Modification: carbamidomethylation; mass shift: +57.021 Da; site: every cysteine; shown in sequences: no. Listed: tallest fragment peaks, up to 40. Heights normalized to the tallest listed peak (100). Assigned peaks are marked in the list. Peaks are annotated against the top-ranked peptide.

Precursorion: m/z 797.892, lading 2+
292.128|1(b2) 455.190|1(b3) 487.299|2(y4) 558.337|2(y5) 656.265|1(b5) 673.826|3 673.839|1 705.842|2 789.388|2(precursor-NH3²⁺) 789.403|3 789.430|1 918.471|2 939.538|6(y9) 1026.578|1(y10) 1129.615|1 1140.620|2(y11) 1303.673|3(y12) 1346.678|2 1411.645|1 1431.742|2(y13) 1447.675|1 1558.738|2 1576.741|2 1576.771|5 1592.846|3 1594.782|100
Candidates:
  YQYNSPANVASRPK, probability 0.90
Modifications: none
Formula: C70H107N21O22
Calculated mass: 1593.7900 Da
Bond coverage: 7 of 13
Precursor neutral mass: 1593.769 Da
Residues whose order the peaks leave open: P6-V9, S11-K14

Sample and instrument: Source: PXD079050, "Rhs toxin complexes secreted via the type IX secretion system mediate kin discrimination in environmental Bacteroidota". The sample material stems from Chryseobacterium nematophagum. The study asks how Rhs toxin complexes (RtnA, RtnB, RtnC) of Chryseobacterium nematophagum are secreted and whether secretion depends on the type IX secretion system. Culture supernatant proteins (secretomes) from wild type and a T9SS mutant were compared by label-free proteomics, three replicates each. Experimental condition: material: culture supernatant (secreted proteins); time: overnight culture; extract: TCA precipitation. The protease used was trypsin. Instrument: timsTOF HT.